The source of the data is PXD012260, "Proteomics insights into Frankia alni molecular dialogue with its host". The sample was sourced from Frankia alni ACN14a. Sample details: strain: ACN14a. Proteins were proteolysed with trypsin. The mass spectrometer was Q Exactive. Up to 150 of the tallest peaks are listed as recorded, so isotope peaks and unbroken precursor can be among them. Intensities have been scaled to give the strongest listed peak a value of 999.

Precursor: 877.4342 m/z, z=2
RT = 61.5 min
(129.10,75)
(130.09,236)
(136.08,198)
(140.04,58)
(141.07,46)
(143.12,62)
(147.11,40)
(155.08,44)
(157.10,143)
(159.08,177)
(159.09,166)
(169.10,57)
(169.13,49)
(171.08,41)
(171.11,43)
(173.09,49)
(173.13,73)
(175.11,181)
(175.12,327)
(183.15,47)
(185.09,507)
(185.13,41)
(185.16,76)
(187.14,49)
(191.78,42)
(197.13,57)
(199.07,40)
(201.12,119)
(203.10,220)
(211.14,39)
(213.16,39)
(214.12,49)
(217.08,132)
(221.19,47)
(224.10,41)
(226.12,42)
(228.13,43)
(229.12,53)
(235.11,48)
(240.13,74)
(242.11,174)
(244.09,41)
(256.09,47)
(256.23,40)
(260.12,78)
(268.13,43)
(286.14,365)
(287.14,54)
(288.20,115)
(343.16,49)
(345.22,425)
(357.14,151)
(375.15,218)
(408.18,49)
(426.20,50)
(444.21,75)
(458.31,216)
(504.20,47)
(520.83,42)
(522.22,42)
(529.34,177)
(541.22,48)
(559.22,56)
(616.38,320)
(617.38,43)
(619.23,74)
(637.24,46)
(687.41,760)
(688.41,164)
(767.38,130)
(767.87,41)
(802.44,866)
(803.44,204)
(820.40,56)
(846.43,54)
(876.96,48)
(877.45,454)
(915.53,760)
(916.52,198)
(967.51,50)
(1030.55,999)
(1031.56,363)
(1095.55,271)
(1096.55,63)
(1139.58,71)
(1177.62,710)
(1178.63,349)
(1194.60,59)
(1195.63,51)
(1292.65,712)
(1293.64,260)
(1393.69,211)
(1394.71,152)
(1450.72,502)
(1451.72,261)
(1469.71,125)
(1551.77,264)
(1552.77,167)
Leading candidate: TTTGTDFDLDASAIGLR (99%)
Modified residues: none
Molecular formula: C74H120N20O29
Calculated monoisotopic mass: 1752.8530 Da
Matched intensity: 74%
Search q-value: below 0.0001
Taxon: Frankia alni
Peak annotations: 141.07 is TG-18 internal; 143.12 is IG-28 internal; 159.08 is TG internal; 171.11 is IG internal; 175.11 is a2; 175.12 is y1; 185.09 is b2-18; 185.13 is AI internal; 199.07 is TD-18 internal; 201.12 is DL-28 internal; 203.10 is b2; 217.08 is TD internal; 229.12 is DL internal; 242.11 is TTG-18 internal; 260.12 is TTG internal; 286.14 is b3-18; 288.20 is y2; 343.16 is b4-18; 345.22 is y3; 375.15 is TGTD internal; 444.21 is b5-18; 458.31 is y4; 529.34 is y5; 616.38 is y6; 617.38 is y6 13C; 687.41 is y7; 688.41 is y7 13C; 767.38 is y15-18^2+; 767.87 is y15-17^2+; 802.44 is y8; 803.44 is y8 13C; 915.53 is y9; 916.52 is y9 13C; 1030.55 is y10; 1031.56 is y10 13C; 1177.62 is y11; 1178.63 is y11 13C; 1292.65 is y12; 1293.64 is y12 13C; 1393.69 is y13; 1450.72 is y14; 1451.72 is y14 13C; 1551.77 is y15; 1552.77 is y15 13C